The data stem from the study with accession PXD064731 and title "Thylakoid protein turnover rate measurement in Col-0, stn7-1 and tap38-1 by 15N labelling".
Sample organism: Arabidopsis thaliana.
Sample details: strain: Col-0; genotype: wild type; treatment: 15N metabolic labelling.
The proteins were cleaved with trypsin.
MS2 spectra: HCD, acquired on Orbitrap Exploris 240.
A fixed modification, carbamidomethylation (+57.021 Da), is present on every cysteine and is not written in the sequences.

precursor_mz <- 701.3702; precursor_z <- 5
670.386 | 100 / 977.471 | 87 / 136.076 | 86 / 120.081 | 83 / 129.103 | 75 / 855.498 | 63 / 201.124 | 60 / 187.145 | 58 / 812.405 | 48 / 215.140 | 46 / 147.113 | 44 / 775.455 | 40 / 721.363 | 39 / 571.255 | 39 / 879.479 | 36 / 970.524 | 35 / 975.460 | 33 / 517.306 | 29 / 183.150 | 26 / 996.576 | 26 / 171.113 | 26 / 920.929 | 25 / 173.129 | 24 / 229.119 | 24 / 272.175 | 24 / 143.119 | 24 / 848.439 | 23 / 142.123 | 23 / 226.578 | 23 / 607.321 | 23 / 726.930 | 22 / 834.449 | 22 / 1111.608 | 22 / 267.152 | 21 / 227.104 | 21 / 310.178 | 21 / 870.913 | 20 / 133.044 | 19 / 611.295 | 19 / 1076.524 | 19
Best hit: ITNGLDFEDKLHPGGPFDPLGLAKDPEQGALLK
Conf.: 90%
Modifications: none
Chemical formula: C159H248N40O49
Calculated mass: 3501.8144 Da
Error: +0.1 ppm
Explained intensity: 58%
Cleavages seen: 8 of 32
Stretches of unproven order: I1-T2, N3-D18, G21-K24, P26-A30
Labelled peaks:
670.386 | 100 <y13^2> / 977.471 | 87 <b18^2> / 136.076 | 86 <?> / 120.081 | 83 <immonium F> / 129.103 | 75 <y1-H2O> / 855.498 | 63 <y8> / 201.124 | 60 <int LD-CO> / 187.145 | 58 <y3^2> / 812.405 | 48 <?> / 215.140 | 46 <b2> / 147.113 | 44 <y1> / 775.455 | 40 <y15^2> / 721.363 | 39 <?> / 571.255 | 39 <int PGGPFD> / 879.479 | 36 <?> / 970.524 | 35 <y9> / 975.460 | 33 <?> / 517.306 | 29 <y15^3> / 183.150 | 26 <?> / 996.576 | 26 <?> / 171.113 | 26 <int GL> / 920.929 | 25 <?> / 173.129 | 24 <?> / 229.119 | 24 <int LD> / 272.175 | 24 <?> / 143.119 | 24 <int GL-CO> / 848.439 | 23 <?> / 142.123 | 23 <?> / 226.578 | 23 <?> / 607.321 | 23 <?> / 726.930 | 22 <y14^2> / 834.449 | 22 <?> / 1111.608 | 22 <?> / 267.152 | 21 <?> / 227.104 | 21 <int PE> / 310.178 | 21 <?> / 870.913 | 20 <?> / 133.044 | 19 <?> / 611.295 | 19 <?> / 1076.524 | 19 <?>